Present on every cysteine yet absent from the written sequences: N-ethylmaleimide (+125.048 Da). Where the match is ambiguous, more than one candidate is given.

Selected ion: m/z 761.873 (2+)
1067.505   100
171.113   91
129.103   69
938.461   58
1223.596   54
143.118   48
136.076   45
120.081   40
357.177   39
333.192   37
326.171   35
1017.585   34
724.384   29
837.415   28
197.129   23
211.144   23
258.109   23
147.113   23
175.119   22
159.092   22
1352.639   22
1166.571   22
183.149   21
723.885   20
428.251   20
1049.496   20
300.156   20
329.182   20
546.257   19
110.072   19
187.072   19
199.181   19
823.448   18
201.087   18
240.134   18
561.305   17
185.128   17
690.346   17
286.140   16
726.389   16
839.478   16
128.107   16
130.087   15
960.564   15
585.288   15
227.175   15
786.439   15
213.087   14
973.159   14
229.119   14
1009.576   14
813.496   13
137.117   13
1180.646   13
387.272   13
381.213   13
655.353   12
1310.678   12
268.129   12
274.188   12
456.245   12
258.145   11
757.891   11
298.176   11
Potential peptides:
1. VAEGVETFEDIWK	0.90
Modified residues: none | Formula: C70H103N15O23 | Monoisotopic mass: 1521.7351 Da | Matched intensity: 59% | Bond coverage: 10 of 12 | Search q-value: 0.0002 | Source protein: CCR4-NOT transcription complex subunit 3 (Not3, Q7K126) | Position in protein: 18-30 | Measured neutral mass: 1521.731 Da
Ions assigned: F immonium 120.081, y1-H2O 129.103, y1-NH3 130.087, a2 143.118, y1 147.113, W immonium 159.092, b2 171.113, internal-EG 187.072, internal-AE 201.087, internal-VE 229.119, internal-AEG 258.109, internal-EGV-H2O 268.129, internal-EGV 286.140, b3 300.156, a4 329.182, y2 333.192, b4 357.177, a5 428.251, b5 456.245, y4 561.305, b6 585.288, y5 690.346, y6 837.415, y7 938.461, y8-H2O 1049.496, y8 1067.505, y9 1166.571, y10 1223.596, y11 1352.639

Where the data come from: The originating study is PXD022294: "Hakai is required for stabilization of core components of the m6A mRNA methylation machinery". The sample was obtained from Drosophila melanogaster. Cleaved with trypsin. Measured on Q Exactive Plus (HCD).